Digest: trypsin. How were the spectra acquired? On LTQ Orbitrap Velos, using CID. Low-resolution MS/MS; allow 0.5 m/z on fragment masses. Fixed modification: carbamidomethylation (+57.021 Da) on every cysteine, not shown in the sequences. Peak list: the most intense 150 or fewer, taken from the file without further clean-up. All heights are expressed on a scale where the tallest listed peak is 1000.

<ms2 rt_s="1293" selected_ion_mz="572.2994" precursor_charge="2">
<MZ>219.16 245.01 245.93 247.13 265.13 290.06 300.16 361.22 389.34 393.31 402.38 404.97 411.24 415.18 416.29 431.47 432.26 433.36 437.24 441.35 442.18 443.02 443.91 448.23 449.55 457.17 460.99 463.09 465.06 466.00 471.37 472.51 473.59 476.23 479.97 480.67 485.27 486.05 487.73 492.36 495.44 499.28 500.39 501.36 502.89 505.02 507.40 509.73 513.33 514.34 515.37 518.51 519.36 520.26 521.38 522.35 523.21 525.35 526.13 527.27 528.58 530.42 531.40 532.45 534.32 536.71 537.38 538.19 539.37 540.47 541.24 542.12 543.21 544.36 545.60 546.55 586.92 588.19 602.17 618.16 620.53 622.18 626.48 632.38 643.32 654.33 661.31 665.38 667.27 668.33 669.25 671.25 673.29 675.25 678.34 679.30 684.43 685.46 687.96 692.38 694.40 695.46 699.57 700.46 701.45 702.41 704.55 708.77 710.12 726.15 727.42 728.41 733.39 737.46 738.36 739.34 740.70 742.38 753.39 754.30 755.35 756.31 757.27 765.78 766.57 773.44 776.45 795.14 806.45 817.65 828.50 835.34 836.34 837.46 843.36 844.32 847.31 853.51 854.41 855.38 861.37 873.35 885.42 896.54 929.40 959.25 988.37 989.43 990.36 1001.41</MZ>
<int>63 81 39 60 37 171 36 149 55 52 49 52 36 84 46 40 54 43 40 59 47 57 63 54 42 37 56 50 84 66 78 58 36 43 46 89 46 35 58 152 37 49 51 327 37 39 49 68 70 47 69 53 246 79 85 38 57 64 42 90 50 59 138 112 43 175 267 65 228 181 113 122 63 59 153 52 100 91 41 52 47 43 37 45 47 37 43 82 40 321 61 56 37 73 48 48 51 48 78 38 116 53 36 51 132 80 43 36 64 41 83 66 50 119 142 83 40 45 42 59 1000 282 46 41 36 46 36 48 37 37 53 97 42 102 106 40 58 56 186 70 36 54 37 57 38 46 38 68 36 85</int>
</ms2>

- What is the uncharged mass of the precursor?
  1142.584 Da, which is the difference m/z − 1.00728 multiplied by 2.

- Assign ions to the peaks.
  {"290.06": "b3", "361.22": "a4", "411.24": "y3", "476.23": "b5", "501.36": "y8++", "536.71": "y9++", "539.37": "y4", "668.33": "y5", "669.25": "y5 isotope", "733.39": "b7", "738.36": "y6-NH3", "739.34": "y6-NH3 isotope", "755.35": "y6", "756.31": "y6 isotope", "843.36": "b8-H2O", "854.41": "y7", "855.38": "y7 isotope", "861.37": "b8", "989.43": "b9", "990.36": "b9 isotope", "1001.41": "y8"}

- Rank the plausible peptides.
    AAFVSEQQQK[+8.0142] (confidence 0.99)

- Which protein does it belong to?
  Integrin alpha-3 (ITGA3, P26006), residues 629 to 638.

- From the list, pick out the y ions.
  y3, y4, y5, y6, y7, y8 and y9.